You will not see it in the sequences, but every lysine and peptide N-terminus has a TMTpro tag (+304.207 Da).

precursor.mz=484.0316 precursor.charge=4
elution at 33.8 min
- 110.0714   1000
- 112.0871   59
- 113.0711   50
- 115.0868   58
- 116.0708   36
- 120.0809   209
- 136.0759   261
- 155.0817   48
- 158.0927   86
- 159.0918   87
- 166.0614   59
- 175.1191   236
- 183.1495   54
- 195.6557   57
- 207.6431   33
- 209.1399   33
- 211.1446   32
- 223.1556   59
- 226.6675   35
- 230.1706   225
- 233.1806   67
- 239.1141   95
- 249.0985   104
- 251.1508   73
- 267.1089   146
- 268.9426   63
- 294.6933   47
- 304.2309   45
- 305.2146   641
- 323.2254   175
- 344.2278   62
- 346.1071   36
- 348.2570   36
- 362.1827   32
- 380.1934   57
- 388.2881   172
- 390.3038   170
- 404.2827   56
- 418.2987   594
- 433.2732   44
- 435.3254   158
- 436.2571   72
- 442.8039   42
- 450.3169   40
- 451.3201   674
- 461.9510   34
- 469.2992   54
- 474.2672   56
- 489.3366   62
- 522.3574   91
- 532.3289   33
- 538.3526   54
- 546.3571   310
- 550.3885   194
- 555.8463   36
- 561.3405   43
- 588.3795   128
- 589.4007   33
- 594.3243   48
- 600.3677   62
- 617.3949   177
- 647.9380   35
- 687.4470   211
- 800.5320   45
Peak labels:
451.3201	y1
550.3885	y2
687.4470	y3
344.2278	y3^2
800.5320	y4
469.2992	y5^2
418.2987	b1
546.3571	b2
617.3949	b3
600.3677	b3-NH3
390.3038	a1
589.4007	a3
223.1556	internal-HL-CO
239.1141	internal-TH
251.1508	internal-HL
110.0714	immonium H
305.2146	cleaved tag
Top candidate: LQAMM[Oxidation]THLHVK
Confidence: 0.55
Not ruled out: LQAM[Oxidation]MTHLHVK, 0.40
The site of the modification is ambiguous.
Source protein: Forkhead box protein P1 (FOXP1, Q9H334) | Residues: 362-372 | Species: Homo sapiens

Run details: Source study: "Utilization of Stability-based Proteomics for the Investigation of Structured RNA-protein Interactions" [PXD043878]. The specimen is from Homo sapiens. The sample: strain: LNCaP; material: nuclear lysate. Digestion of the proteins employed trypsin. Peptides were fragmented with HCD and the spectra were recorded on Orbitrap Exploris 480.